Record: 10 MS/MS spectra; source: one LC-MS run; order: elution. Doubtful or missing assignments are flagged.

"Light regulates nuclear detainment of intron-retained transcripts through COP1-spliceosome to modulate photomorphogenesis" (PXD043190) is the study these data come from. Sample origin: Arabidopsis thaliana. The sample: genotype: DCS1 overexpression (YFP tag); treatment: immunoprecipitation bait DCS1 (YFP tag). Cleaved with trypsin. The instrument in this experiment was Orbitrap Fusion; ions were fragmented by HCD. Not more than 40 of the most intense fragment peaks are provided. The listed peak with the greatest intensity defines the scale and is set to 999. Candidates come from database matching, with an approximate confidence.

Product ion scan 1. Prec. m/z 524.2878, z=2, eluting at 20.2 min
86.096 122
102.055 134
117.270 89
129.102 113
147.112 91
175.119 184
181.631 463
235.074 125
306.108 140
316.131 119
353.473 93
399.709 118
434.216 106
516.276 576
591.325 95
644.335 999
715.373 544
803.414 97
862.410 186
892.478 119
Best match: no reliable match

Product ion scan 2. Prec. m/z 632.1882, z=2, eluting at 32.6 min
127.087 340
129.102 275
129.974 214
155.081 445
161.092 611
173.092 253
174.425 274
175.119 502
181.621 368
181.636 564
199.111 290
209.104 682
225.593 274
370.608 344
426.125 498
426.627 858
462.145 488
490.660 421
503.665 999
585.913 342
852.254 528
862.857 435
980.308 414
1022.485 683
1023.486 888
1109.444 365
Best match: no reliable match

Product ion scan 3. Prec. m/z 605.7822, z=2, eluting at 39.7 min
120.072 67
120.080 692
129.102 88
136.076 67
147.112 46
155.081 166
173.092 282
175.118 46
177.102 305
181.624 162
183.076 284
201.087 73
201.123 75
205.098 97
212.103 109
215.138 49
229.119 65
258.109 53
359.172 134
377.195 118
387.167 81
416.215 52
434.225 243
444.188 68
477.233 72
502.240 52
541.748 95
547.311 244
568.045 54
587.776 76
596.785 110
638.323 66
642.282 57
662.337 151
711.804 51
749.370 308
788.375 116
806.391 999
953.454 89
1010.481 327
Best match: none found

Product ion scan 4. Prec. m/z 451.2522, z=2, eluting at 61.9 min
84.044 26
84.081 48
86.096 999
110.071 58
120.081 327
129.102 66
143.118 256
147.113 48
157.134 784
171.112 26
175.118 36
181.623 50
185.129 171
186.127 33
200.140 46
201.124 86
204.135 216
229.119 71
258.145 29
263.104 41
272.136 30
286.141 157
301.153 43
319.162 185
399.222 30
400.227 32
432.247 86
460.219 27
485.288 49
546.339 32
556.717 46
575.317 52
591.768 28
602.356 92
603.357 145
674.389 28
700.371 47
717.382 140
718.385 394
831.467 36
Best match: no reliable match

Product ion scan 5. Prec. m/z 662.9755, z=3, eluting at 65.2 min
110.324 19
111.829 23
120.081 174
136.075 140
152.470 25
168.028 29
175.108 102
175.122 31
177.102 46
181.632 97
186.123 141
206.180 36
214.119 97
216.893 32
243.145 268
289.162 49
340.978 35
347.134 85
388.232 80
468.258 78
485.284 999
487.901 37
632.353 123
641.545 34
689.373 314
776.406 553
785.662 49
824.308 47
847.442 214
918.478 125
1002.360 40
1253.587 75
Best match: not identified

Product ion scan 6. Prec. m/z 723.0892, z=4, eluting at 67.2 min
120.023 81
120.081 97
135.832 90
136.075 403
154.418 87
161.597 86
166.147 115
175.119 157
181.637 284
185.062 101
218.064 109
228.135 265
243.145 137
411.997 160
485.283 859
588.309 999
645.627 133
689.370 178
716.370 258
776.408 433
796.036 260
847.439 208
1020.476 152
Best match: no peptide assigned

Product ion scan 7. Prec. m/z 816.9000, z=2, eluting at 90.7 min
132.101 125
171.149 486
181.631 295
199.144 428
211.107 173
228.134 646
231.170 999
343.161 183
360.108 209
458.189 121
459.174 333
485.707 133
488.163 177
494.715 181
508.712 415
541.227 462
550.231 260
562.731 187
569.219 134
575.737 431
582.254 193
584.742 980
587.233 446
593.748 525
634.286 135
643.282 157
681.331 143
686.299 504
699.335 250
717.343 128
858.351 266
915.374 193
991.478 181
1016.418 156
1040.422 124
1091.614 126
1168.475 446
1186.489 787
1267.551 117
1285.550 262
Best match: unknown

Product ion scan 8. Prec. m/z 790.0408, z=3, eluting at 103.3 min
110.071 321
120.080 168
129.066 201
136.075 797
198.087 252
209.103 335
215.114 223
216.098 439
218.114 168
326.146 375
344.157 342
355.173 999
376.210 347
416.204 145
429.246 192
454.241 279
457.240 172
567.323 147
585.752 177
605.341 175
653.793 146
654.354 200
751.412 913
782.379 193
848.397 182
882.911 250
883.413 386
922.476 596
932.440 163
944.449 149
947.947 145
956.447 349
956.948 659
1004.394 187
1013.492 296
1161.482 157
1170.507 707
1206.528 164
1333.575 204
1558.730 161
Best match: unassigned

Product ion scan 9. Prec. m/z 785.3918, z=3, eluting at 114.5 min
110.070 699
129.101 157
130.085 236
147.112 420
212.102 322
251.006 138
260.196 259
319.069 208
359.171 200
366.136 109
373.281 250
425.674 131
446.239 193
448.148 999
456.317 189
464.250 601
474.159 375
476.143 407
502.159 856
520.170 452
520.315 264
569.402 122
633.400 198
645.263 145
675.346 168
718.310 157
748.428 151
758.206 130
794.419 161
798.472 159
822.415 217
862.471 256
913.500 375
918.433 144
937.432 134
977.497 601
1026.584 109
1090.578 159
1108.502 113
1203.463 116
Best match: no peptide assigned

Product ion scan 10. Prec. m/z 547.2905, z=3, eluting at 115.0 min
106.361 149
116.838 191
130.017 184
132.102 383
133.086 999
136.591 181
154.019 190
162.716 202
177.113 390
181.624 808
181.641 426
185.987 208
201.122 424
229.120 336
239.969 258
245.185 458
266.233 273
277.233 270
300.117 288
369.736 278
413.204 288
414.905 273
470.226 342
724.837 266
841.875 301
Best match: none found